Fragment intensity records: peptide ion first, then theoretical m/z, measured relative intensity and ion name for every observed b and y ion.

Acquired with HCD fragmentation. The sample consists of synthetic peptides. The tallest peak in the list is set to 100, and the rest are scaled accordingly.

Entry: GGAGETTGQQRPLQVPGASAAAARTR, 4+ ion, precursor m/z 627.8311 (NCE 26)
115.050;3 b(2),
175.119;1 y(1),
186.087;12 b(3),
243.109;11 b(4),
276.167;1 y(2),
323.193;1 y(6)++,
343.525;6 y(11)+++,
358.712;1 y(7)++,
372.151;12 b(5),
376.548;1 y(12)+++,
402.228;1 y(8)++,
437.746;1 y(9)++,
466.257;1 y(10)++,
473.199;6 b(6),
489.279;2 y(15)+++,
503.305;1 y(4),
514.783;29 y(11)++,
522.247;3 b(11)++,
541.313;8 y(16)+++,
564.318;4 y(12)++,
574.247;3 b(7),
574.342;1 y(5),
583.999;14 y(17)+++,
626.685;11 y(18)+++,
628.347;58 y(13)++,
631.268;1 b(8),
645.693;58 y(19)+++,
679.375;58 y(20)+++,
684.889;1 y(14)++,
691.345;1 b(14)++,
713.058;100 y(21)+++,
733.415;8 y(15)++,
740.879;2 b(15)++,
756.072;23 y(22)+++,
759.327;1 b(9),
775.079;39 y(23)+++,
798.758;4 y(24)+++,
887.385;1 b(10),
1028.560;1 y(11),
1043.486;1 b(11)

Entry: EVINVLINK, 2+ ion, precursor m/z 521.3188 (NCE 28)
147.113;9 y(1),
229.118;40 b(2),
261.156;40 y(2),
342.202;5 b(3),
350.721;1 y(6)++,
374.240;36 y(3),
407.263;14 y(7)++,
456.245;4 b(4),
456.797;1 y(8)++,
487.324;65 y(4),
555.314;5 b(5),
586.392;37 y(5),
668.398;3 b(6),
700.435;100 y(6),
813.519;88 y(7),
912.588;3 y(8)

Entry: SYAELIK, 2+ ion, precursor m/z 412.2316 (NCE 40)
147.113;100 y(1),
251.103;27 b(2),
260.197;79 y(2),
287.184;1 y(5)++,
322.140;8 b(3),
373.281;28 y(3),
502.324;11 y(4),
573.361;49 y(5),
736.424;2 y(6)

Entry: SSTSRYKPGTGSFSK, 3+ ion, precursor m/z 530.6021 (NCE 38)
147.113;43 y(1),
175.071;26 b(2),
234.145;43 y(2),
381.213;11 y(3),
390.698;44 y(8)++,
454.235;11 b(8)++,
454.745;8 y(9)++,
468.245;14 y(4),
482.746;5 b(9)++,
519.252;49 b(5),
525.267;30 y(5),
561.781;3 b(11)++,
605.297;9 b(12)++,
626.314;30 y(6),
657.844;17 y(12)++,
678.831;9 b(13)++,
682.315;20 b(6),
683.336;73 y(7),
708.367;27 y(13)++,
722.347;4 b(14)++,
751.884;14 y(14)++,
780.389;78 y(8),
810.410;100 b(7),
1122.554;2 b(11)